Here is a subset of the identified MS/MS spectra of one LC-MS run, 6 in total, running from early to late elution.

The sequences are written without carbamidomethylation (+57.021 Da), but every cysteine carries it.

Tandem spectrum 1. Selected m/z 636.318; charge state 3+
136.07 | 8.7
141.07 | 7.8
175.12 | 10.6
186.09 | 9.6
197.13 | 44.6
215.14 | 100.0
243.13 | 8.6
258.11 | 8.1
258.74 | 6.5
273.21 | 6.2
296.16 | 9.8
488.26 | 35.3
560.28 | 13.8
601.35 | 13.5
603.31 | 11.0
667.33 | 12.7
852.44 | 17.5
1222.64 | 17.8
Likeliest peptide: EIANQEQELNHINAQR (very likely)
Modified residues: none; Monoisotopic mass: 1905.9293 Da; Residues the ladder does not order: E1-I2, A3-E6, Q7-L9, N10-H11, N13-Q15
Explained peaks: 175.12 = y1, 186.09 = AN internal, 215.14 = a2, 243.13 = b2, 258.11 = QE internal, 296.16 = b3-H2O, 488.26 = y4, 601.35 = y5, 603.31 = y10-NH3++, 667.33 = y11-H2O++, 852.44 = y7, 1222.64 = y10

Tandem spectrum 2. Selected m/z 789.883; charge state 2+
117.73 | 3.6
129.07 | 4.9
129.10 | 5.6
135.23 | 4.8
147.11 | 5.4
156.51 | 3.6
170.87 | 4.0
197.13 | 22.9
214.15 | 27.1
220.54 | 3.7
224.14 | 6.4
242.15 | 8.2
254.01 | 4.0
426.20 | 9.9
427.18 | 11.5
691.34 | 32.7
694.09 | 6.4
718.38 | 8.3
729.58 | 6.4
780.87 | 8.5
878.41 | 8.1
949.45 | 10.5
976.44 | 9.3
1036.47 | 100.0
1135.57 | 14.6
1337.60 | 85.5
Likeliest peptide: QISDVSACNLQTSR (very likely)
Modified residues: only the fixed ones; Monoisotopic mass: 1577.7468 Da; Residues the ladder does not order: Q1-I2, S3-D4, N9-R14
Explained peaks: 214.15 = a2, 224.14 = b2-H2O, 242.15 = b2, 426.20 = b4-H2O, 427.18 = b4-NH3, 718.38 = y6, 780.87 = precursor-H2O++, 878.41 = y7, 949.45 = y8, 1036.47 = y9, 1135.57 = y10, 1337.60 = y12

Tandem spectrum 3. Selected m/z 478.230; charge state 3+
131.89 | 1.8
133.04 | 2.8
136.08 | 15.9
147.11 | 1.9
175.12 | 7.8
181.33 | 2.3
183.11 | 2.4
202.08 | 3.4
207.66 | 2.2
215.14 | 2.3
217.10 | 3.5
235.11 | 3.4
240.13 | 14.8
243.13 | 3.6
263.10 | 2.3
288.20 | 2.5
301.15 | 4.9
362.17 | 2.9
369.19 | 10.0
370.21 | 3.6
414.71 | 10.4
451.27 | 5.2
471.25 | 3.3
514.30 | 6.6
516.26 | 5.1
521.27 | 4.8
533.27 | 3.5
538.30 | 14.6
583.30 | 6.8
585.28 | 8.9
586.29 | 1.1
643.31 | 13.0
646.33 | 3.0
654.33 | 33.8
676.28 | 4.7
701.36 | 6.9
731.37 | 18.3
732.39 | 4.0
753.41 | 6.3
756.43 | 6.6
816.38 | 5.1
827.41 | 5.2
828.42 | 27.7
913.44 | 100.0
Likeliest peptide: FDEKPDYSYLR (near certain)
Modified residues: none; Monoisotopic mass: 1431.6670 Da; Residues the ladder does not order: none
Explained peaks: 136.08 = imm. Y, 175.12 = y1, 235.11 = a2, 263.10 = b2, 288.20 = y2, 451.27 = y3, 521.27 = y8++, 538.30 = y4, 643.31 = y10++, 701.36 = y5, 816.38 = y6, 913.44 = y7

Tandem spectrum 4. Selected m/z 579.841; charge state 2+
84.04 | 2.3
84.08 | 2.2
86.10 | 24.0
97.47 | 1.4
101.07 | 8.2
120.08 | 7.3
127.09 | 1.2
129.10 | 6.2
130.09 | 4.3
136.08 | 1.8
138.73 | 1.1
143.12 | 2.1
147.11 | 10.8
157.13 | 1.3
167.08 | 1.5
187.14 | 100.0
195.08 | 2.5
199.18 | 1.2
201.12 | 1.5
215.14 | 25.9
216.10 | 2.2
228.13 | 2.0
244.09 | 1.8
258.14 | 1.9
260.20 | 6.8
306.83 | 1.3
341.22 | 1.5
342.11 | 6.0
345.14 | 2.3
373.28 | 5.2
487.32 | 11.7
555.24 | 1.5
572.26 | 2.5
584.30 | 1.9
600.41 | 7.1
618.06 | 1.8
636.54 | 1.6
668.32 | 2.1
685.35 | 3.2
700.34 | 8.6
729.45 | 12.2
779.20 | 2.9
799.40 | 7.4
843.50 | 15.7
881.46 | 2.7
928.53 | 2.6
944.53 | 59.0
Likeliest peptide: TLTNEINILK (near certain)
Modified residues: none; Monoisotopic mass: 1157.6656 Da; Residues the ladder does not order: T1-L2
Explained peaks: 84.04 = imm. E-H2O, 84.08 = imm. K-NH3, 86.10 = imm. L/I, 129.10 = y1-H2O, 130.09 = y1-NH3, 147.11 = y1, 187.14 = a2, 215.14 = b2, 216.10 = TN internal, 228.13 = IN internal, 244.09 = NE internal, 260.20 = y2, 341.22 = INI internal, 345.14 = TNE internal, 373.28 = y3, 487.32 = y4, 600.41 = y5, 729.45 = y6, 843.50 = y7, 881.46 = b8-H2O, 944.53 = y8

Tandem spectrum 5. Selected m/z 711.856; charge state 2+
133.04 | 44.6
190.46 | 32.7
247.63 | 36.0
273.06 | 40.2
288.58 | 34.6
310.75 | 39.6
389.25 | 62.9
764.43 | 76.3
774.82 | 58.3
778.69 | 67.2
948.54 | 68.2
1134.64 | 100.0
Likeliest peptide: CEANALFIDTLR (very likely)
Modified residues: only the fixed ones; Monoisotopic mass: 1421.6973 Da; Residues the ladder does not order: C1-N4, A5-L6, F7-D9, T10-R12
Explained peaks: 133.04 = a1, 389.25 = y3, 764.43 = y6, 948.54 = y8

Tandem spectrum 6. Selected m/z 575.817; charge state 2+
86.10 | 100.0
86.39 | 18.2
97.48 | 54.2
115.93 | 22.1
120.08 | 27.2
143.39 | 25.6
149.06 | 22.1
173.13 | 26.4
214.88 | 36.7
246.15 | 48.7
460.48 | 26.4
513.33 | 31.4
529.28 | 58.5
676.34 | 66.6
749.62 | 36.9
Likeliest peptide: FTILFPADAR (very likely)
Modified residues: none; Monoisotopic mass: 1149.6182 Da; Residues the ladder does not order: F1-L4, P6-D8, A9-R10
Explained peaks: 86.10 = imm. L/I, 120.08 = imm. F, 246.15 = y2, 529.28 = y5, 676.34 = y6

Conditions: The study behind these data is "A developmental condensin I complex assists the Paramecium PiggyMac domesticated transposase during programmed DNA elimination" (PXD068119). The sample was prepared from Paramecium tetraurelia. The study asks how the Paramecium PiggyMac (Pgm) domesticated transposase and its PgmL partners are targeted during programmed DNA elimination. Proximity labelling proteomes of Pgm and PgmL4a revealed condensin I subunits, and immunoprecipitations of a developmental condensin tested its physical links to the cleavage machinery. Proteins were proteolysed with trypsin. Spectra from timsTOF Pro 2.